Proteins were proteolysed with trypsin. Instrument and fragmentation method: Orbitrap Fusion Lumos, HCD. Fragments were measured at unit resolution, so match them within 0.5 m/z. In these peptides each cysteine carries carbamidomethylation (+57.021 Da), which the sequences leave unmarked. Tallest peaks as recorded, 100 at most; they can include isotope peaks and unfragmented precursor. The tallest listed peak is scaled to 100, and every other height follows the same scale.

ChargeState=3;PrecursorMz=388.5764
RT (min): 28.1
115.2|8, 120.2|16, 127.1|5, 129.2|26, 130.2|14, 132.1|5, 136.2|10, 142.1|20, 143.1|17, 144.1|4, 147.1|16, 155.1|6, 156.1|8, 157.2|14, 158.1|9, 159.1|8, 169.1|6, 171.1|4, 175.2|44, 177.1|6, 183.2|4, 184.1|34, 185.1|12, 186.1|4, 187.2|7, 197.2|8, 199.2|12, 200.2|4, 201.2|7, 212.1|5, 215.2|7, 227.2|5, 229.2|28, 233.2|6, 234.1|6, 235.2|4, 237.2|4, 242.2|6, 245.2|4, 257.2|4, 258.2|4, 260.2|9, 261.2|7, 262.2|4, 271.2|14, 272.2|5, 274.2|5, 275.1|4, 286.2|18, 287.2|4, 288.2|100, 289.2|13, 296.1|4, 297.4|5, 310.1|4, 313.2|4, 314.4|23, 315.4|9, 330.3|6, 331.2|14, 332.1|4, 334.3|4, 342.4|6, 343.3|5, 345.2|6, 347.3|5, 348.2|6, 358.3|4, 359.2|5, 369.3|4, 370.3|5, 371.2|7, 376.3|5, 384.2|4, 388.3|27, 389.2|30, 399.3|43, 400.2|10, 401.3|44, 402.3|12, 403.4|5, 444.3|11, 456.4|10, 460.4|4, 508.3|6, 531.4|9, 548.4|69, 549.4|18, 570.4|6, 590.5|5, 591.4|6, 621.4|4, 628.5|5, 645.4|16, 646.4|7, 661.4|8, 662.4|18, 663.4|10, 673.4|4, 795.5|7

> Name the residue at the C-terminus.
Lysine (K).

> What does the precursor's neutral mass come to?
1162.707 Da, obtained as 3 × (m/z − 1.00728).

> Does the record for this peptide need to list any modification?
No, there is none to report.

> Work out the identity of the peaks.
115.2 is a2 | 147.1 is y1 | 260.2 is y2 | 286.2 is b6++ | 359.2 is y3 | 369.3 is b4 | 456.4 is y4 | 795.5 is y7

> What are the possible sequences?
AALLTTHPVLK
Confidence in the match: almost certain

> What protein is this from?
Glycine--tRNA ligase (A0A913WR46), residues 187 to 197.

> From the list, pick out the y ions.
y1, y2, y3, y4 and y7.